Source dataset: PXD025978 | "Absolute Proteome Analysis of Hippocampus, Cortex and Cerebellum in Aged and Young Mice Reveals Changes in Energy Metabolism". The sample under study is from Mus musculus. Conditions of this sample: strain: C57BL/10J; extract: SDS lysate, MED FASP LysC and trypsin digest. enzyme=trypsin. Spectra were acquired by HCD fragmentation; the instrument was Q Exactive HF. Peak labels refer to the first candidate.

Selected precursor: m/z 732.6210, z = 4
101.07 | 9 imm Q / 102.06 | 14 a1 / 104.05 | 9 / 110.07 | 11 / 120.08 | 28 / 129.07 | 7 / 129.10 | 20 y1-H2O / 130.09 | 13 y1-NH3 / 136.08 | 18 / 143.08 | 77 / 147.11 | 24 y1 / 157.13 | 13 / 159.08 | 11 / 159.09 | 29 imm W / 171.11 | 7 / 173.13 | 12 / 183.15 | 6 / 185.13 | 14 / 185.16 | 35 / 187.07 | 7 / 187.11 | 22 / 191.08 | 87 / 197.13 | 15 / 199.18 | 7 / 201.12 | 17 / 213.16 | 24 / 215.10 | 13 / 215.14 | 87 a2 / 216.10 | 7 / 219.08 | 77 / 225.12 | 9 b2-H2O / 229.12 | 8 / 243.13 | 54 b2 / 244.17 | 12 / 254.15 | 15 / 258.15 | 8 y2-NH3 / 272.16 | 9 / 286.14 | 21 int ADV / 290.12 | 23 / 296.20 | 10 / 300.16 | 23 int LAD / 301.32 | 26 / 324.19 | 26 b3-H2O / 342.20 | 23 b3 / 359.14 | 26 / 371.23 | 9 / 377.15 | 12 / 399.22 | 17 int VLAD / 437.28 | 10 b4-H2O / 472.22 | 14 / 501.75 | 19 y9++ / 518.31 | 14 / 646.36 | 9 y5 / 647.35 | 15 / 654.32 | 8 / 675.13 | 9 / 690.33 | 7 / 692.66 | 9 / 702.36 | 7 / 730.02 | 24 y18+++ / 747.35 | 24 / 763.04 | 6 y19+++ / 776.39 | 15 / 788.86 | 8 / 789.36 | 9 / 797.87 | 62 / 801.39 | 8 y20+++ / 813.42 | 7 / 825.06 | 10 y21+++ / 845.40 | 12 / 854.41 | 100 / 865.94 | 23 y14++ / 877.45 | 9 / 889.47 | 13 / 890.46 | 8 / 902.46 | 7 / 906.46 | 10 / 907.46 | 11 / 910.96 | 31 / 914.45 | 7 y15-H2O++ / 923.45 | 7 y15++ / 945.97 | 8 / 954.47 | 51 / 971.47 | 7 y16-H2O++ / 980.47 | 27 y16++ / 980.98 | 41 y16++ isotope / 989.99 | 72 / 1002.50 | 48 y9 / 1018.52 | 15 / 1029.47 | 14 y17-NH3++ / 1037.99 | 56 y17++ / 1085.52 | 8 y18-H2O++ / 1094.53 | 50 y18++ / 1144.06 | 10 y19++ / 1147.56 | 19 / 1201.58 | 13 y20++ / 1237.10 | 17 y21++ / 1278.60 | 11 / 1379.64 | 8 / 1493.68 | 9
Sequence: EIVLADVIDNDSWRLWPSGDRSQQK
ID confidence: very strong, 99%
PTMs: none; Elemental formula: C128H199N37O42; Theoretical neutral mass: 2926.4573 Da; Intensity explained: 38%; Bonds covered: 13 of 24; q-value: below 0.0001; Protein's organism: Mus musculus; Neutral mass: 2926.455 Da